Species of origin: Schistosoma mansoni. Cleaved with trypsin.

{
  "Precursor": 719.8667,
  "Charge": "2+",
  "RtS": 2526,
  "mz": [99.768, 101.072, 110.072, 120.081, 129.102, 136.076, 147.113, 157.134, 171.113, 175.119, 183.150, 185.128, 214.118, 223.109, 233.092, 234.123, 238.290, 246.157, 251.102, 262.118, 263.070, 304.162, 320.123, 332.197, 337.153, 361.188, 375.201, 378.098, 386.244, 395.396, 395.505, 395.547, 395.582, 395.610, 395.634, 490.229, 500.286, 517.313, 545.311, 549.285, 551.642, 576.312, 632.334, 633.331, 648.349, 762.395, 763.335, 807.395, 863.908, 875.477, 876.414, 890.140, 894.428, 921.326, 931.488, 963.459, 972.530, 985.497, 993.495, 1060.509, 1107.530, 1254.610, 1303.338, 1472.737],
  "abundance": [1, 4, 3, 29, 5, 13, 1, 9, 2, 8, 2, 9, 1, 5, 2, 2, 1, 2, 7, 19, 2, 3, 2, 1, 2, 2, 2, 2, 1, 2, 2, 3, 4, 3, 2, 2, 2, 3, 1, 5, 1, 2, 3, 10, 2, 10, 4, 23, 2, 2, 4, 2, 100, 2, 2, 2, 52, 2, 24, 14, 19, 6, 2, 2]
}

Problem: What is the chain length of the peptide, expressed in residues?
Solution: The peptide has 14 residues.

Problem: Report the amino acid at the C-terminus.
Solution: Arginine (R)

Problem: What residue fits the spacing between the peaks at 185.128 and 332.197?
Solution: Observed difference: 147.069. Matching residue: phenylalanine (F). Residue mass: 147.068.

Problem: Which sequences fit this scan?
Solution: {"ALFNVSSSGSVQSR": 0.99}

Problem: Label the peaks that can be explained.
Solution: y1 = 175.119 | y5 = 576.312 | y6 = 633.331 | y8 = 807.395 | y9 = 894.428 | y10 = 993.495 | y11 = 1107.530 | y12 = 1254.610 | b2 = 185.128 | b3 = 332.197 | b5 = 545.311 | b6 = 632.334 | y9-H2O = 876.414 | a2 = 157.134 | a5 = 517.313 | int NV = 214.118 | int FN-CO = 234.123 | int FN = 262.118 | int FNV = 361.188 | int LFN = 375.201 | imm. Q = 101.072 | imm. F = 120.081